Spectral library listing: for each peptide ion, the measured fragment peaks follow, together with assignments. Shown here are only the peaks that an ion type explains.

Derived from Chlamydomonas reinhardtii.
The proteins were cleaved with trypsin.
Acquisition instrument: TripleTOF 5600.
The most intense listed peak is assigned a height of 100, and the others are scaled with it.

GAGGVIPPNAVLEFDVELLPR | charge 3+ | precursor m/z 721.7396
186.08: 20.00 (b3)
272.17: 33.33 (y2)
314.18: 20.00 (a5)
342.18: 53.32 (b5)
385.25: 20.00 (y3)
427.27: 79.98 (a6)
455.26: 100.00 (b6)
479.26: 33.33 (internal-PPNAV)
498.34: 33.33 (y4)
627.39: 33.33 (y5)
726.45: 33.33 (y6)
841.48: 33.33 (y7)
933.53: 33.33 (b11)
988.55: 33.33 (y8)
1117.60: 33.33 (y9)
Confidence: 0.99

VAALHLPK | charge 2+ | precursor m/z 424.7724
242.15: 25.00 (b3)
375.23: 25.00 (y7++)
492.29: 25.00 (b5)
494.31: 50.00 (y4)
607.40: 25.00 (y5)
678.43: 100.00 (y6)
749.47: 50.00 (y7)
Confidence: 0.99

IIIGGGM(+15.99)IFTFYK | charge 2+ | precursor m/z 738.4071
136.08: 25.00 (Imm-Y)
199.18: 50.00 (a2)
227.18: 100.00 (b2)
401.21: 25.00 (y6-NH3++)
457.24: 25.00 (y3)
558.29: 50.00 (y4)
658.36: 25.00 (b7)
705.36: 25.00 (y5)
1136.56: 50.00 (y10)
1249.64: 25.00 (y11)
Confidence: 0.99

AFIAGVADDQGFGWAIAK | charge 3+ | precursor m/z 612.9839
129.10: 28.25 (y1-H2O)
218.15: 42.36 (y2)
219.11: 42.36 (b2)
299.17: 28.25 (internal-AGVA)
302.10: 14.12 (internal-ADD)
315.14: 70.61 (internal-GWA)
332.20: 14.12 (b3)
402.26: 42.36 (y4)
403.23: 14.12 (b4)
416.14: 14.12 (internal-DDQG)
460.25: 14.12 (b5)
559.33: 28.25 (b6)
588.35: 28.25 (y5)
645.37: 70.61 (y6)
792.43: 28.25 (y7)
849.47: 100.00 (y8)
Confidence: 0.99

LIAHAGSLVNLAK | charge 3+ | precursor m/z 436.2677
129.10: 15.28 (y1-H2O)
199.18: 54.13 (a2)
218.15: 22.92 (y2)
428.24: 15.28 (y4-NH3)
445.28: 61.74 (y4)
505.29: 22.92 (y10++)
506.30: 15.28 (b5)
531.81: 15.28 (y11-H2O++)
540.81: 100.00 (y11++)
544.34: 30.56 (y5)
597.35: 38.20 (y12++)
632.36: 22.92 (b7-H2O)
650.36: 38.20 (b7)
657.43: 15.28 (y6)
745.44: 22.92 (b8-H2O)
763.44: 22.92 (b8)
801.49: 69.42 (y8)
872.52: 38.20 (y9)
Confidence: 0.99